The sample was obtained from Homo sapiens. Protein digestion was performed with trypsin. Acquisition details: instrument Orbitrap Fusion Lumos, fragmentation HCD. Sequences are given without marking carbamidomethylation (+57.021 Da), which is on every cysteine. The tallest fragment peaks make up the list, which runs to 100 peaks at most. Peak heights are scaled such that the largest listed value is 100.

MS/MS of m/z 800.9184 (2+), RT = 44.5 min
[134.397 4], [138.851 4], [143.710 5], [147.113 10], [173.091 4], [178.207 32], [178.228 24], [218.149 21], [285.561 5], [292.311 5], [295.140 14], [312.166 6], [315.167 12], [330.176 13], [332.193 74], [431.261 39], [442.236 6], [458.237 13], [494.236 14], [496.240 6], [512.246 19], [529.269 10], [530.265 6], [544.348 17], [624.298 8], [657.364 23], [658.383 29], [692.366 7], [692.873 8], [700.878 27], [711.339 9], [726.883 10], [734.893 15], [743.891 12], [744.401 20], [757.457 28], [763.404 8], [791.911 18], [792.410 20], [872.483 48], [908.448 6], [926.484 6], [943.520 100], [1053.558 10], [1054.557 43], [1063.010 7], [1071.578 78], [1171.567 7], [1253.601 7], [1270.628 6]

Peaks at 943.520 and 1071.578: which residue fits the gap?
The gap comes to 128.058. The residue that fits is glutamine (Q), residue mass 128.059.

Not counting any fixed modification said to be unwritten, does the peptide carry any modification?
Yes, as follows: a diglycine remnant of ubiquitin on K4.

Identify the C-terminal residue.
It is lysine (K).

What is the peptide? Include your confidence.
EASK(gg)QADVNLVNAK (99%)

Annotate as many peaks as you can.
943.520 → y9
1071.578 → y10
332.193 → y3
872.483 → y8
1054.557 → y10-NH3
431.261 → y4
658.383 → y6
757.457 → y7
700.878 → y12^2
657.364 → y11^2
218.149 → y2
792.410 → precursor-NH3^2
512.246 → b4-H2O
791.911 → precursor-H2O^2
544.348 → y5
330.176 → internal SK(gg)
458.237 → internal SK(gg)Q
315.167 → y3-NH3
147.113 → y1
529.269 → internal ASK(gg)Q
711.339 → b6-H2O
692.873 → y12-NH3^2 M+1
692.366 → y12-NH3^2
312.166 → internal SK(gg)-H2O
173.091 → a2

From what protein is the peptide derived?
D-3-phosphoglycerate dehydrogenase (PHGDH, O43175), residues 381 to 394.

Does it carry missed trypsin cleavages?
No missed sites.

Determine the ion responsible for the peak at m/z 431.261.
Peak m/z 431.261 -> y4: the last 4 residues (VNAK), charge 1+.